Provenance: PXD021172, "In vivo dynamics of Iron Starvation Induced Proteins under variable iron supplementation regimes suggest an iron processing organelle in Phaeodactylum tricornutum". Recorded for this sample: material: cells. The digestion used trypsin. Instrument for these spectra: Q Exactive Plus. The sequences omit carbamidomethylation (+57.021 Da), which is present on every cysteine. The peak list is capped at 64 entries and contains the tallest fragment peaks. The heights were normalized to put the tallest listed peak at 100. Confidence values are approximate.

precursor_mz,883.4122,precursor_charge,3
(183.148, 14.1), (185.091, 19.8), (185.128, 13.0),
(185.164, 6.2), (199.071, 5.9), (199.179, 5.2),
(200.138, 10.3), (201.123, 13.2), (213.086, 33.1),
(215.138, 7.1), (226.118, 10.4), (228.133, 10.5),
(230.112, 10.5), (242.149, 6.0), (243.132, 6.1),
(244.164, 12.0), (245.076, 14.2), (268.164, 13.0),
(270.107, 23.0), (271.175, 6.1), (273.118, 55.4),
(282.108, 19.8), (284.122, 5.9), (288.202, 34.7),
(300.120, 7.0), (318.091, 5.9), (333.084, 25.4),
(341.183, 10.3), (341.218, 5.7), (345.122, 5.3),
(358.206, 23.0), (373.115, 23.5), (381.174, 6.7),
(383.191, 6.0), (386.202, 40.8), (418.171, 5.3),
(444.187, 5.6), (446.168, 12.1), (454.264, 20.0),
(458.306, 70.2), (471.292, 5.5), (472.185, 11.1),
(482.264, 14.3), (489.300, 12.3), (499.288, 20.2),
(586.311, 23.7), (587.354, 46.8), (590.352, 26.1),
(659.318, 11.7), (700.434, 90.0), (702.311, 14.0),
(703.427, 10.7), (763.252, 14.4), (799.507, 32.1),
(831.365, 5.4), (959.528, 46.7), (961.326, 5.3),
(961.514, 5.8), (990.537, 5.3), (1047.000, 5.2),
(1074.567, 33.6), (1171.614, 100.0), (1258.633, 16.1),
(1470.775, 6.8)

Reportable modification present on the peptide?
No modifications to list.

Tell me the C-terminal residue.
Residue: arginine (R).

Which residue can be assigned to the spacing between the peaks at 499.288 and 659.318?
The gap amounts to 160.030; the matching residue is cysteine (C) with carbamidomethylation at residue mass 160.031.

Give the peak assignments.
y2: 288.202
y4: 458.306
y5: 587.354
y6: 700.434
y7: 799.507
y8: 959.528
y9: 1074.567
y10: 1171.614
y10^2: 586.311
y11: 1258.633
b3: 273.118
b4: 386.202
b5: 499.288
b6: 659.318
b8: 831.365
y2-NH3: 271.175
b5-NH3: 482.264
a4: 358.206
a5: 471.292
internal SP: 185.091
internal NL-CO: 200.138
internal LS: 201.123
internal PD: 213.086
internal LE-CO: 215.138
internal NL: 228.133
internal LE: 243.132
internal DE: 245.076
internal SPD-H2O: 282.108
internal SPD: 300.120
internal SDD: 318.091
internal CGD: 333.084
internal NLI: 341.218
internal PDC: 373.115
internal ICGD: 446.168
internal PDCV: 472.185

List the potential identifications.
TGNLICGDLSDDESPDCVLEGILR - almost certain

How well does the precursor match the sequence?
From the calculated m/z, 883.4108, an error of +1.6 ppm follows.

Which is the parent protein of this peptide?
Iron starvation induced protein (ISIP3, B7G4H8), residues 304 to 327.